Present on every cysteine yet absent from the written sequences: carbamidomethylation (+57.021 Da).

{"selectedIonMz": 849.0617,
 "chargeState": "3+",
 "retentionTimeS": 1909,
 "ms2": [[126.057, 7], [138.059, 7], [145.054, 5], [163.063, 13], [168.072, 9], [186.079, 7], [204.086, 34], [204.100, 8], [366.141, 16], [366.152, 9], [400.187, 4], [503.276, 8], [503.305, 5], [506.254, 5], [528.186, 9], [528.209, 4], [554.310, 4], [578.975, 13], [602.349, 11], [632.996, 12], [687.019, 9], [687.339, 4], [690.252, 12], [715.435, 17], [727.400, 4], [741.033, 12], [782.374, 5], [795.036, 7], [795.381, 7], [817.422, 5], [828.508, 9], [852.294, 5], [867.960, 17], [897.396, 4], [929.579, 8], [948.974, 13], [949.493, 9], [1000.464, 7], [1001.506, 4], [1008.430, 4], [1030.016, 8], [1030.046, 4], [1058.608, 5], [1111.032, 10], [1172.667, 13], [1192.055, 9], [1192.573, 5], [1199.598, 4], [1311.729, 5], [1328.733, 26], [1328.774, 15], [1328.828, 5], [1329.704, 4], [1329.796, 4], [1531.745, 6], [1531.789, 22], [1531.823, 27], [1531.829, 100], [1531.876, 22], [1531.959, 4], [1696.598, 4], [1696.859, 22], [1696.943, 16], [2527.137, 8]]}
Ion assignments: 503.276: y4; 602.349: y5; 715.435: y6; 828.508: y7; 929.579: y8; 1058.608: y9; 1172.667: y10; 400.187: b4; 727.400: b7; 186.079: oxonium HexNAc-H2O; 204.086: oxonium HexNAc; 366.141: oxonium HexHexNAc; 528.186: oxonium Hex2HexNAc; 578.975: Y2+++; 632.996: Y3+++; 687.019: Y4+++; 741.033: Y5+++; 867.960: Y2++; 948.974: Y3++; 1030.016: Y4++; 1111.032: Y5++; 1328.733: Y0; 1531.823: Y1
First choice: GVN(+1216.42)ETLLVNELK
Match probability: 0.90
Elemental formula: C104H177N17O55; Monoisotopic mass: 2544.1576 Da; Error: +2.2 ppm; Bond coverage: 7 of 11; From protein: Periostin (Postn, Q62009); Protein positions: 599-610; Organism: Mus musculus; Neutral mass: 2544.163 Da

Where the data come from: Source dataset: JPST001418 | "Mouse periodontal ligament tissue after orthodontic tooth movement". The sample was sourced from Mus musculus. Experimental condition: strain: C57BL/6J; material: periodontal ligament, distal side (tension); treatment: none (contralateral control molar); time: 14 days. Digest: trypsin. Instrument | TripleTOF 5600.